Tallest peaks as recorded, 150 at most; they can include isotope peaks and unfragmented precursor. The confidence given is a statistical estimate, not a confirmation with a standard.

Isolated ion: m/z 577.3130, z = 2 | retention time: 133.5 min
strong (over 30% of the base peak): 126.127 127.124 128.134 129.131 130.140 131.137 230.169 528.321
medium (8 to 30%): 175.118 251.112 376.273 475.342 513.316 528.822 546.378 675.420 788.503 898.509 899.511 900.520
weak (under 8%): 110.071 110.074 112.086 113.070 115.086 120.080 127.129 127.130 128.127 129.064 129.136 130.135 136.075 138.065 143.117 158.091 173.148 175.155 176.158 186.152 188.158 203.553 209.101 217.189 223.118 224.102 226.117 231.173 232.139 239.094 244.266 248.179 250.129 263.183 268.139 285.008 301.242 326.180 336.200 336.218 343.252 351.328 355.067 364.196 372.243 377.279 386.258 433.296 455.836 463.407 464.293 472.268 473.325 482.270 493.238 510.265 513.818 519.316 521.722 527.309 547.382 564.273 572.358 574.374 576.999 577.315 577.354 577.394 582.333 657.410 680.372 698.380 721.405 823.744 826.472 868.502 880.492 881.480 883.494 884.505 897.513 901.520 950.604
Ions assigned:
- y1 +K(tmt), 376.273
- y2 +V, 475.342
- y3 +A, 546.378
- y4 +E, 675.420
- y5 +L, 788.503
- y4-18, 657.410
- y6-17^2, 464.293
- b2-98, 268.139
- b4-98, 510.265
- b6-98, 680.372
- parent-98^2, 528.321
- immonium R-17, 112.086
- tag ion, 230.169
- reporter ion, 126.127
- reporter ion, 127.124
- reporter ion, 127.129
- reporter ion, 127.130
- reporter ion, 128.127
- reporter ion, 128.134
- reporter ion, 129.131
- reporter ion, 129.136
- reporter ion, 130.135
- reporter ion, 130.140
- reporter ion, 131.137
- tag ion+i, 231.173
- y1+i, 377.279
- parent-98^2+i, 528.822
- y3+i, 547.382
Candidates, best first:
- (ac)-S(ph)RLEAVK(tmt): 99%
Modifications: acetylation on the N-terminus, phosphorylation on S1 and a TMT 6/10/11-plex tag on K7
Chemical formula: C44[13C]4H86N12[15N]O17P
Intensity explained: 70%
Bonds covered: 5 of 6
Taxon: Chlamydomonas reinhardtii
Residues whose order the peaks leave open: S1-R2

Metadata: Source organism: Chlamydomonas reinhardtii. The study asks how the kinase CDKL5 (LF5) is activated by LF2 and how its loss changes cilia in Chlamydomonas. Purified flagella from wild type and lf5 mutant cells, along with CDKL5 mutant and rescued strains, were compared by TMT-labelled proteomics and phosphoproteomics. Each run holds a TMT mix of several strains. Experimental condition: method: TMT 6-plex, Q Exactive Plus. Enzymatic digestion was performed using trypsin. Dissociation method: HCD.